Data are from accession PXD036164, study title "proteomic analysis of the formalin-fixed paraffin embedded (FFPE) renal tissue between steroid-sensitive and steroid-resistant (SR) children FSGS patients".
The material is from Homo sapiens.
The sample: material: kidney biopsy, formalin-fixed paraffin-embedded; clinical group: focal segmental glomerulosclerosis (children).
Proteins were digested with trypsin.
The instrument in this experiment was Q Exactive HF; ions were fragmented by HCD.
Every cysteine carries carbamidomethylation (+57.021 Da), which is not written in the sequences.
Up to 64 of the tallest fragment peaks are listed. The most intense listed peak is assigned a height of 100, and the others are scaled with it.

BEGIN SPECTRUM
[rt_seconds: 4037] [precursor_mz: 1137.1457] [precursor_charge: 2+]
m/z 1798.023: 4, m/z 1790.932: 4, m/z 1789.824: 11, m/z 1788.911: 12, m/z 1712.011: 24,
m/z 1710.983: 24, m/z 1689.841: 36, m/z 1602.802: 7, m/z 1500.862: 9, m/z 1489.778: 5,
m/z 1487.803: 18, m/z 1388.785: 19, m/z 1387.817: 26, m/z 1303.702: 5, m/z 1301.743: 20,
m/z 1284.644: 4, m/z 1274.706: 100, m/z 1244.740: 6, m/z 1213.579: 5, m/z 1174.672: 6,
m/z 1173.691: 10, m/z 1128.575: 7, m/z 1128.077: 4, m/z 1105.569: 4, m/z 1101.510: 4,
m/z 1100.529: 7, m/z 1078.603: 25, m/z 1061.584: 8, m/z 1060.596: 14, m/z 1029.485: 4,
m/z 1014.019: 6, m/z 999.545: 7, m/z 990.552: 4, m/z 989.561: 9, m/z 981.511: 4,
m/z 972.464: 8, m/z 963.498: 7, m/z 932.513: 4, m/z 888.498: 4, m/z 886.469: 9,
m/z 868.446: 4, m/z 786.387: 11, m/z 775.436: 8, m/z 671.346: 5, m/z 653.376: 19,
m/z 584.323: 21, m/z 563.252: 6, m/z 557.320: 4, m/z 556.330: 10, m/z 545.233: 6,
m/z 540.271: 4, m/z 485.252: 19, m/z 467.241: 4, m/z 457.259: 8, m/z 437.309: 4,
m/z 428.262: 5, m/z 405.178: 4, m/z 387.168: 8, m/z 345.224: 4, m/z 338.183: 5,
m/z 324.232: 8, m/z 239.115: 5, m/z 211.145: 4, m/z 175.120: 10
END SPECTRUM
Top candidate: EFQASPLLLPVPTQVPQPVGR
Estimated probability: 0.99
Chemical formula: C105H169N27O29
Calculated mass: 2272.2580 Da
Intensity explained: 42%
Cleavages seen: 11 of 20
Protein's organism: Homo sapiens
Measured neutral mass: 2272.277 Da
Residues the ladder does not order: E1-Q3, P6-L7, P10-V11, P12-V15, P18-G20
Ion assignments:
y1 175.120
internal PL 211.145
b3-H2O 387.168
b3 405.178
y4 428.262
b5-H2O 545.233
y5 556.330
b5 563.252
y6 653.376
b8-H2O 868.446
b8 886.469
y19-NH3++ 990.552
b9 999.545
y10-H2O 1060.596
y10-NH3 1061.584
y10 1078.603
y12 1274.706
y13 1387.817
y14 1500.862
y17 1798.023
Probable second peptide in the scan: FVTHVSDWGALATISTLEAVR/2 at m/z 1137.11, with y3 345.224, b4 485.252, b5 584.323, y7 775.436, b8 972.464, y9 989.561, b9 1029.485, y11 1173.691, b12 1284.644, y13 1301.743